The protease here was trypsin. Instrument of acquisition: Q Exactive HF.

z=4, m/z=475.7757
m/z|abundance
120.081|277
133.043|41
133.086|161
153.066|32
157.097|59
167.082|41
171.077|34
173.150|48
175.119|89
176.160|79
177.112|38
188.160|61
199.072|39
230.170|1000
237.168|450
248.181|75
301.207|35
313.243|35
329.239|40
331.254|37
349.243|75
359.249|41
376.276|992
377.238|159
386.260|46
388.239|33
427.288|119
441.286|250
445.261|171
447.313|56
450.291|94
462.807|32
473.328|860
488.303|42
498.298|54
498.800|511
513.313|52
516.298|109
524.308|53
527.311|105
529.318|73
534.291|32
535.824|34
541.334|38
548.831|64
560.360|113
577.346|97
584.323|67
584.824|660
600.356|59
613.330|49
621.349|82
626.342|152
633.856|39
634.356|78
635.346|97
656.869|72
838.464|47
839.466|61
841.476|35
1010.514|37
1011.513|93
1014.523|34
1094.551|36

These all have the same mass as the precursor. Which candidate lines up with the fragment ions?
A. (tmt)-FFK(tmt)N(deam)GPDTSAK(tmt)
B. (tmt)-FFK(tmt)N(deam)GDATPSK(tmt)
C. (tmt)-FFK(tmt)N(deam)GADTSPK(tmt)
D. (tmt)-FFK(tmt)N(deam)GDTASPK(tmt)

D, peptide (tmt)-FFK(tmt)N(deam)GDTASPK(tmt). How many b and y ions does each candidate match? 7 for A, 8 for B, 9 for C and 11 for D.

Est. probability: 99%
Fragment matches: immonium F 120.081, intact tag 230.170, y2++ 237.168, a1 349.243, y1-NH3 359.249, y1 376.276, b1 377.238, b3++ 441.286, y2 473.328, b4++ 498.800, b2 524.308, b5++ 527.311, y3 560.360, b6++ 584.824, b7-H2O++ 626.342, b7++ 635.346